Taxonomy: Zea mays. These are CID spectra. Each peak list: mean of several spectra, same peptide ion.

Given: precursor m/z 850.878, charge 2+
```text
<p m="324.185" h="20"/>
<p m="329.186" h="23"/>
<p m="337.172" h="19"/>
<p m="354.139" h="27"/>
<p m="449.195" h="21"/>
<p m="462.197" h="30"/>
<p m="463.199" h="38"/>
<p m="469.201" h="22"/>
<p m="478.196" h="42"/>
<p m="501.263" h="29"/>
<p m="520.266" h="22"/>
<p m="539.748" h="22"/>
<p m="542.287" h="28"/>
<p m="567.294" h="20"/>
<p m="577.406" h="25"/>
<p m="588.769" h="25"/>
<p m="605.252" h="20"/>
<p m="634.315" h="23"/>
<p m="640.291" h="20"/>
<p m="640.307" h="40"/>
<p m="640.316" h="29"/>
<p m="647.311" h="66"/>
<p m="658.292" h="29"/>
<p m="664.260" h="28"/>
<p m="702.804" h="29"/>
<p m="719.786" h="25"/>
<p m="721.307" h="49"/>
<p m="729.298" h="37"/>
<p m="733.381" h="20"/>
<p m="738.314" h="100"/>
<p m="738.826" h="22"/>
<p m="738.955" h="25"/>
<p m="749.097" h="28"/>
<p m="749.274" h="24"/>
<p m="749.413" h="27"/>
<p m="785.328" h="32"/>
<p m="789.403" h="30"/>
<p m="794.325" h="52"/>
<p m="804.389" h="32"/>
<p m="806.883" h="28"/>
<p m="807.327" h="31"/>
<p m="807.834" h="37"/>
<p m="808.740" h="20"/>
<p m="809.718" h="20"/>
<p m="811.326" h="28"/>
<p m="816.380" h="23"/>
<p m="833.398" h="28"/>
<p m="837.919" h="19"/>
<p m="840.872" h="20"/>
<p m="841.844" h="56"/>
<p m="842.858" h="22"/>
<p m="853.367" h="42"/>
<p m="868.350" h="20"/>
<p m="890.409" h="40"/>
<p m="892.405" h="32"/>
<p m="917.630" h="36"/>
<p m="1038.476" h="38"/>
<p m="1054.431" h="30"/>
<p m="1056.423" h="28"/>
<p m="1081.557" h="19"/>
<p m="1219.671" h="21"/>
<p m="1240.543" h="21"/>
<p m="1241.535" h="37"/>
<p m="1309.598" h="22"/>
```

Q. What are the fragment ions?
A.
y4	462.197
y6 +GK	647.311
y8 +GW	890.409
y13++	738.314
b4	478.196
b6 +AD	664.260
b7 +F	811.326
b8 +G	868.350
b9 +W	1054.431
y13++ isotope	738.826

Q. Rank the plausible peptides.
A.
* PQHDADFGWGKPQSM (confidence 0.99)

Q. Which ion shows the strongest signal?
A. Assignment for m/z 738.314: y13++, i.e. the last 13 residues (HDADFGWGKPQSM), charge 2+.

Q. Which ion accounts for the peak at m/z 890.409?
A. At m/z 890.409: y8, corresponding to the last 8 residues (GWGKPQSM), charge 1+.